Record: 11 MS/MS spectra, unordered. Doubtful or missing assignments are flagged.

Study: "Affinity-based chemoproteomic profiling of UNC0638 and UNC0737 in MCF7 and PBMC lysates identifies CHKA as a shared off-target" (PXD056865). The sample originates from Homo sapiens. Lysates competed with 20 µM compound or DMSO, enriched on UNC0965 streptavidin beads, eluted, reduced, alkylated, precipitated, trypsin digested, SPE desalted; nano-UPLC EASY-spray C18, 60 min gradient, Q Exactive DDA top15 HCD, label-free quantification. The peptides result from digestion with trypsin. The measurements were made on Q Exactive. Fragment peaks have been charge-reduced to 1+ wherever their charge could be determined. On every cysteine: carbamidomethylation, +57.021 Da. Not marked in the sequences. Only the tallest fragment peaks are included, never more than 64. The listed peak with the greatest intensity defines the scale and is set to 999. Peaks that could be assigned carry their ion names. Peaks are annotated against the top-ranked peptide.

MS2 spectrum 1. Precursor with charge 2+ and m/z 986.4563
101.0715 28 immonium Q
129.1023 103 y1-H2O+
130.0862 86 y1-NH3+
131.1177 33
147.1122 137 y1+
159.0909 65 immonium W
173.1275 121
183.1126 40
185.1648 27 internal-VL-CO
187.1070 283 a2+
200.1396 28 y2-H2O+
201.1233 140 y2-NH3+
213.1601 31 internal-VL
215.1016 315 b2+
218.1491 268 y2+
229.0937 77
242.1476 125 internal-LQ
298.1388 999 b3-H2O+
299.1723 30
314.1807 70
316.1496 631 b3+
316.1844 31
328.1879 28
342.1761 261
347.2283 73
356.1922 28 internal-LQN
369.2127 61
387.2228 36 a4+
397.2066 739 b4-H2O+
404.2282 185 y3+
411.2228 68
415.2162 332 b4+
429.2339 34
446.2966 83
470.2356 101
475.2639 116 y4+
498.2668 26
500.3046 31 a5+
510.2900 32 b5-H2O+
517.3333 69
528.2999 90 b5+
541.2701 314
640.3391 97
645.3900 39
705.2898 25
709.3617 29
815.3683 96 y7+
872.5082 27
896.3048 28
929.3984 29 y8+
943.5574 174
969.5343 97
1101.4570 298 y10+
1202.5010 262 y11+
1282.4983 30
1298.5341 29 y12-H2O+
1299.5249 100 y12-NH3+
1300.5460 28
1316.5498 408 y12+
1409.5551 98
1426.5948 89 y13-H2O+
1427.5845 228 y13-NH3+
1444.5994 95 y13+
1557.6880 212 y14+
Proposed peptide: DVTVLQNTDGNN(-nh3)NEAWAK
Reliability: 0.30
Close rivals: DVTVLQNTDGNNN(-nh3)EAWAK 0.30; DVTVLQNTDGN(-nh3)NNEAWAK 0.10; none of these 0.30

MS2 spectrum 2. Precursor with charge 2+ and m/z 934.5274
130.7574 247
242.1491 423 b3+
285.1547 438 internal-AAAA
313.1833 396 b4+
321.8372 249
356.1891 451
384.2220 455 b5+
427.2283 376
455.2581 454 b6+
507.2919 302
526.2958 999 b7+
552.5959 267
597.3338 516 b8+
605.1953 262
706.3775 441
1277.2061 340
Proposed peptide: AVAAAAAAAVTPAAIAAATTTL
Reliability: 0.90
PTMs: none; Calculated mass: 1867.0415 Da; Organism: Homo sapiens

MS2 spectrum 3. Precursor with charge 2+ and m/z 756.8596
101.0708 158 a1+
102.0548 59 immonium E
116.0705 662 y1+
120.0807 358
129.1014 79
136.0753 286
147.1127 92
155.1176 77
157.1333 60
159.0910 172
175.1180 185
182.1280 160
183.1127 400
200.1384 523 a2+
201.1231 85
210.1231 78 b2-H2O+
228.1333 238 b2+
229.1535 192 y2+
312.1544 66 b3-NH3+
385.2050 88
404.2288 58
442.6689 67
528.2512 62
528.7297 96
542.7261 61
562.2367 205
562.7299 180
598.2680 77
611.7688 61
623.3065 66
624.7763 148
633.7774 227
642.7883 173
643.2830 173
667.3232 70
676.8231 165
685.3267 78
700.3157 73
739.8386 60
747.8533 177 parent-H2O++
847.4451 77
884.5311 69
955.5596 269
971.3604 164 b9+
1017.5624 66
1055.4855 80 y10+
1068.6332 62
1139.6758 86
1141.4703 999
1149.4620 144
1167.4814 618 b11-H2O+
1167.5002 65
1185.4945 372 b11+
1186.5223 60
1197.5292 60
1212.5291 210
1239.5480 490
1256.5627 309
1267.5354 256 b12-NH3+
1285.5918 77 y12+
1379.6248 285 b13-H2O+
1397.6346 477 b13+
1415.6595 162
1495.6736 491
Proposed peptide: QVTESVSDSITVLP plus a calcium ion in place of two protons (+37.947 Da), site not determined
Reliability: 0.40
Close rivals: none of these 0.60

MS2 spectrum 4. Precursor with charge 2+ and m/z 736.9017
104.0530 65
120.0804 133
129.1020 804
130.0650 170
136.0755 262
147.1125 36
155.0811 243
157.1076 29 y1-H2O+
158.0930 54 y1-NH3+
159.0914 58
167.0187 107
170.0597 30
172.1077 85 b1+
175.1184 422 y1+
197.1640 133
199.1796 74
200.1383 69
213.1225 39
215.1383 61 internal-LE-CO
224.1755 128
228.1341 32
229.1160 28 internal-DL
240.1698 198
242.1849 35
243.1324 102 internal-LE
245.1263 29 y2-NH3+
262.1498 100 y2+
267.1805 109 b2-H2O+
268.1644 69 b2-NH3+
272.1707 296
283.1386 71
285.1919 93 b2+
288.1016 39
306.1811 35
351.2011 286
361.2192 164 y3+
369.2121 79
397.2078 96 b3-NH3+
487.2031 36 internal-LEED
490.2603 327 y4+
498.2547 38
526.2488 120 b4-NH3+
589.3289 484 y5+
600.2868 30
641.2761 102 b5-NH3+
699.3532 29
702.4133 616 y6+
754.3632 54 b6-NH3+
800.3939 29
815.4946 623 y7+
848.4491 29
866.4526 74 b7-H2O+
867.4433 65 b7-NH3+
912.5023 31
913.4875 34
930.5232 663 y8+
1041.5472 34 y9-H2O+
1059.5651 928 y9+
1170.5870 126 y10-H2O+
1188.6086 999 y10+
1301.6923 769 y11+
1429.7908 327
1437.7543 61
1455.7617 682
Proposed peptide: (carb)-KLEEDLLVEVSR
Reliability: 0.90
PTMs: carbamylation on the N-terminus; Calculated mass: 1471.7882 Da; Organism: Homo sapiens

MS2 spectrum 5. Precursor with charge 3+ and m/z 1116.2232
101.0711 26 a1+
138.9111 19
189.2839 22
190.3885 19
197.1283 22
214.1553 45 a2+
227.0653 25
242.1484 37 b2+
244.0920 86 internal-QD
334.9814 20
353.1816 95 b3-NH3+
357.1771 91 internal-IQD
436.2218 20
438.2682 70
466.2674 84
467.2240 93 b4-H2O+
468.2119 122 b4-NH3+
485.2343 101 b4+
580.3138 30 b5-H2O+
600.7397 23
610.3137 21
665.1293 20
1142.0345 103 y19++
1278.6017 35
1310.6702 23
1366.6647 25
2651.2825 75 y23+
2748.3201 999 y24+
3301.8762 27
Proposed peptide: QIQDLPPTGLPEMNLLEMYSLKDEMGNLR picked at isotope +1
Reliability: 0.60
Close rivals: none of these 0.40

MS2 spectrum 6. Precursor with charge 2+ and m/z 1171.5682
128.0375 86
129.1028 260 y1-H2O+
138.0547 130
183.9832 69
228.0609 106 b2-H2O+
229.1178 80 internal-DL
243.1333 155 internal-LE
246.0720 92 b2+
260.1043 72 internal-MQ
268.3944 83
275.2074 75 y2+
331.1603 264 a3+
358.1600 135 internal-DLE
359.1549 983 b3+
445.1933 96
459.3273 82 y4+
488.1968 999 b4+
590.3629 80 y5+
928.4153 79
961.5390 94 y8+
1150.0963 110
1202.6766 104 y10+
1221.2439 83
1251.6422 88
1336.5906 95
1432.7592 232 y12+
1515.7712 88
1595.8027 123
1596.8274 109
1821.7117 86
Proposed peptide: (carb)-SDLEMQYETLQEELMALKK
Reliability: 0.90
PTMs: carbamylation on the N-terminus; Calculated mass: 2341.1182 Da; Organism: Homo sapiens

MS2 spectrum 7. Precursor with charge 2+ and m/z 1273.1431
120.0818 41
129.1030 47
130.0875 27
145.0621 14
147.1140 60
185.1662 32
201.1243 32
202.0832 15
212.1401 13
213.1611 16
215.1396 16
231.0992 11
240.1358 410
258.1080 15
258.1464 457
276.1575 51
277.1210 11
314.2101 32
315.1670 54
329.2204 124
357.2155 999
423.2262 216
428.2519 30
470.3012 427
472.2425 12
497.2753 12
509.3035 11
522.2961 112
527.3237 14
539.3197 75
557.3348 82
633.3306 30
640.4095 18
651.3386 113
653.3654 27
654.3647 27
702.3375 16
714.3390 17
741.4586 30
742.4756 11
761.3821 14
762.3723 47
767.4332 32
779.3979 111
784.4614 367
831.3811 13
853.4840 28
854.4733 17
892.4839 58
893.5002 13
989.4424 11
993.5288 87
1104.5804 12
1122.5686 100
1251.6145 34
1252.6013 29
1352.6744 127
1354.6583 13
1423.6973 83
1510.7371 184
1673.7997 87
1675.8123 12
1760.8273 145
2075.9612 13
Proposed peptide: not identified

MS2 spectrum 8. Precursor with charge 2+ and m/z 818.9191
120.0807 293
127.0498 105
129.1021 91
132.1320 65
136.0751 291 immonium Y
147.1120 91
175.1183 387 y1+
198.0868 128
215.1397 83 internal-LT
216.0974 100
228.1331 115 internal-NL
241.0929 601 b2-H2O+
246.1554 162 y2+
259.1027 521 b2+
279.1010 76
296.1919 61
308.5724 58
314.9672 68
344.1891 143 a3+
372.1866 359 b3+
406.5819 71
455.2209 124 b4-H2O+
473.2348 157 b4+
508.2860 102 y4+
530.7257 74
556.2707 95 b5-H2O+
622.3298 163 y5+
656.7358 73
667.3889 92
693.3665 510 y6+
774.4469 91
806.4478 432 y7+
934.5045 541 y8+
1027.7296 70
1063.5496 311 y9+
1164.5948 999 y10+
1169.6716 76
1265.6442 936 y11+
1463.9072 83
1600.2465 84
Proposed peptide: (carb)-TNLTTEQIANYVAR
Reliability: 0.90
PTMs: carbamylation on the N-terminus; Calculated mass: 1635.8216 Da; Organism: Homo sapiens

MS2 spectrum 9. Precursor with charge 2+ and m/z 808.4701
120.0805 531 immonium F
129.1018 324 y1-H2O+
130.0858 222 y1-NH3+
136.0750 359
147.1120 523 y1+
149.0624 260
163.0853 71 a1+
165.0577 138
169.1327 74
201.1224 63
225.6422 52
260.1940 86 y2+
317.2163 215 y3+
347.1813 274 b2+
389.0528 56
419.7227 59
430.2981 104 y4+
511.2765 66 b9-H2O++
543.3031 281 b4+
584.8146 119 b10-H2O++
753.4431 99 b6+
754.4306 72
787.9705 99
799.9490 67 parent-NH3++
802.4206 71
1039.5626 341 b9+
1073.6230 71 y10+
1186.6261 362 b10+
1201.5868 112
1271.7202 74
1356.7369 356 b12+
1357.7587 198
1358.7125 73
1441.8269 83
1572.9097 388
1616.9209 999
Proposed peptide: (carb)-FRPVPLGQTFLGIK
Reliability: 0.80
Close rivals: none of these 0.20

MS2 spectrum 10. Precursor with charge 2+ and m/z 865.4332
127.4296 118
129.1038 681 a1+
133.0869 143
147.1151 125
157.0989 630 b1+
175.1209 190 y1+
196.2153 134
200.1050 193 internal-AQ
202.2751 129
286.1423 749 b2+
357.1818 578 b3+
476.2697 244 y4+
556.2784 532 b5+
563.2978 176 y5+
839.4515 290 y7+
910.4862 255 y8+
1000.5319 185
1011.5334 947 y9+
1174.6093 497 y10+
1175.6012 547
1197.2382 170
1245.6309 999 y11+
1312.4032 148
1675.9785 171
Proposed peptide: (carb)-LEAQAYTAYLSGMLR
Reliability: 0.90
PTMs: carbamylation on the N-terminus; Calculated mass: 1728.8505 Da; Organism: Homo sapiens

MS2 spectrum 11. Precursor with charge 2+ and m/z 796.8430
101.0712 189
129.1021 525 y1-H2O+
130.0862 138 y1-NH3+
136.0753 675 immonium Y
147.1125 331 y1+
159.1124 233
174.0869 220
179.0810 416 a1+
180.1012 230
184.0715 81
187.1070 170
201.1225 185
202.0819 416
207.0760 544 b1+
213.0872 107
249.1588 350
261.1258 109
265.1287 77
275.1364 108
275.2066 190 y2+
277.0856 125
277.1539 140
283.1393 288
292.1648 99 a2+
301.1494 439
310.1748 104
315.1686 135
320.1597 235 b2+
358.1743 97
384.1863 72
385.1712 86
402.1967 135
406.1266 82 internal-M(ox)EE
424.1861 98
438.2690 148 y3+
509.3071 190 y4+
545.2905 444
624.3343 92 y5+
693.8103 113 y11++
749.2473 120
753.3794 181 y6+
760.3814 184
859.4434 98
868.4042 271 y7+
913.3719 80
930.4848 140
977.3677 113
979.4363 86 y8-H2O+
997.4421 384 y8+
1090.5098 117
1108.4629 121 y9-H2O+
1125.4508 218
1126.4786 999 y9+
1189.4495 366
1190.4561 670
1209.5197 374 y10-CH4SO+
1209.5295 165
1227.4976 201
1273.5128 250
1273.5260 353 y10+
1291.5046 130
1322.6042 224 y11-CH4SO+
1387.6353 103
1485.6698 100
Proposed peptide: (carb)-YLM(ox)EEDEDAYKK
Reliability: 0.90
PTMs: carbamylation on the N-terminus and oxidation on M3; Calculated mass: 1591.6712 Da; Organism: Homo sapiens